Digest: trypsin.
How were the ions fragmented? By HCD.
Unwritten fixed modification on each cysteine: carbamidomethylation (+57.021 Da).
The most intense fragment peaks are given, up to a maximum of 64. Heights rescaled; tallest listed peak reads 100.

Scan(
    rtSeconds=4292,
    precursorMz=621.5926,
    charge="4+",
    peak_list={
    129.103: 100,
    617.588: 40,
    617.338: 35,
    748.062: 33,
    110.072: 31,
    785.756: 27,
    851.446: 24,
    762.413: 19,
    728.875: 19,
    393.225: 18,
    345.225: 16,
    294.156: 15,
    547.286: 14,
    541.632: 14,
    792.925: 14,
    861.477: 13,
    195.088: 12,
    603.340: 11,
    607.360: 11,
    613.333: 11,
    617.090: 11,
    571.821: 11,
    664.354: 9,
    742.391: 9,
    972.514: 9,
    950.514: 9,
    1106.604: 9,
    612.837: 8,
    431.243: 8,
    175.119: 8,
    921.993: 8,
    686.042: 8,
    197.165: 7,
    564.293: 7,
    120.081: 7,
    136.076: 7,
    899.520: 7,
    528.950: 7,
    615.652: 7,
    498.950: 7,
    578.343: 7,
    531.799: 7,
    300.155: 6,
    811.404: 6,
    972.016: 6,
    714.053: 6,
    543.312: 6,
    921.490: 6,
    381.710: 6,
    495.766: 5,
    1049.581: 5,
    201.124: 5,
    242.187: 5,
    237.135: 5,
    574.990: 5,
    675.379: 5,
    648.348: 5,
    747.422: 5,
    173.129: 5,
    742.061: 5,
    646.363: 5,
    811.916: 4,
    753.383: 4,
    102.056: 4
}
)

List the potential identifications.
* KLGELTGTVKESLHEVSKSDLGR (0.99)

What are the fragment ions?
175.12 (y1), 345.23 (y3), 547.29 (y5), 675.38 (y6), 762.41 (y7), 381.71 (y7++), 861.48 (y8), 431.24 (y8++), 495.77 (y9++), 564.29 (y10++), 664.35 (y12++), 728.88 (y13++), 792.93 (y14++), 528.95 (y14+++), 921.49 (y17++), 972.02 (y18++), 648.35 (y18+++), 686.04 (y19+++), 748.06 (y21+++), 785.76 (y22+++), 242.19 (b2), 899.52 (b9), 747.42 (b14++), 541.63 (b15+++), 646.36 (b18+++), 972.51 (y9-H2O), 617.09 (prec-H2O++++), 617.34 (prec-NH3++++), 173.13 (internal TV-CO), 201.12 (internal TV), 300.16 (internal LGE), 102.06 (E immonium), 110.07 (H immonium), 617.59 (prec-NH3++++ iso1), 921.99 (y17++ iso1)